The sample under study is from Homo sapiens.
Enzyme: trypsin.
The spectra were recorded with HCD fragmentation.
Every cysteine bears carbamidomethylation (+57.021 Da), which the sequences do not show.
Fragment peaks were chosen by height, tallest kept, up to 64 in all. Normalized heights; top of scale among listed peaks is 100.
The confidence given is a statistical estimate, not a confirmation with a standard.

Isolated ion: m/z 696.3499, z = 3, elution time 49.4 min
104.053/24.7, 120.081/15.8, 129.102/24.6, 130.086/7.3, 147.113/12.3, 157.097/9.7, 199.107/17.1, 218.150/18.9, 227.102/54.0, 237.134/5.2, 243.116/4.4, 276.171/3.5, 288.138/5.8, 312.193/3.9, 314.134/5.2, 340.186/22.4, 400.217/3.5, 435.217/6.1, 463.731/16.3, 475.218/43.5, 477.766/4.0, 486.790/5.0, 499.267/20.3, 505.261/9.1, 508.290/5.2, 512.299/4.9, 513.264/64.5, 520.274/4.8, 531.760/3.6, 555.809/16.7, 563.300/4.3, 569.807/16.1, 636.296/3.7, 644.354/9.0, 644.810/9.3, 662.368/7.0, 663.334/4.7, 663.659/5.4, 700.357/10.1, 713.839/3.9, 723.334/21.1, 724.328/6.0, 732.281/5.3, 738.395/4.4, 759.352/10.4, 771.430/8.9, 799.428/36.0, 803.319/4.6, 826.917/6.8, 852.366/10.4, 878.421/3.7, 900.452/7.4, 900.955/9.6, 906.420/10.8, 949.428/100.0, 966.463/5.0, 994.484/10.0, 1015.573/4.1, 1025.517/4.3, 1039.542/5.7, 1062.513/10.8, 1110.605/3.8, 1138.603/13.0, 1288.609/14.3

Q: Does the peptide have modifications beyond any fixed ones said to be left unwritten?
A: No, nothing to report.

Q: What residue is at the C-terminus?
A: K = lysine.

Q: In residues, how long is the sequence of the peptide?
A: It contains 19 residues.

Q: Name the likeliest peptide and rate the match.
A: VGMFKVHPEIPESMSAEAK (99%)

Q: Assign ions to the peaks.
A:
m/z 147.113: y1
m/z 218.150: y2
m/z 505.261: y5
m/z 636.296: y6
m/z 723.334: y7
m/z 949.428: y9
m/z 475.218: y9^2
m/z 1062.513: y10
m/z 531.760: y10^2
m/z 1288.609: y12
m/z 644.810: y12^2
m/z 826.917: y15^2
m/z 900.452: y16^2
m/z 994.484: y18^2
m/z 157.097: b2
m/z 288.138: b3
m/z 563.300: b5
m/z 662.368: b6
m/z 799.428: b7
m/z 400.217: b7^2
m/z 1025.517: b9
m/z 513.264: b9^2
m/z 1138.603: b10
m/z 569.807: b10^2
m/z 130.086: y1-NH3
m/z 644.354: b6-H2O
m/z 129.102: a2
m/z 771.430: a7
m/z 1110.605: a10
m/z 199.107: int. PE-CO
m/z 227.102: int. PE
m/z 237.134: int. VH
m/z 276.171: int. FK
m/z 314.134: int. PES
m/z 340.186: int. PEI
m/z 512.299: int. FKVH
m/z 104.053: M immonium
m/z 120.081: F immonium
m/z 900.955: y16^2 iso1

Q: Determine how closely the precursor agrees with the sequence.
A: The error is +2.5 ppm, given a calculated m/z of 696.3482.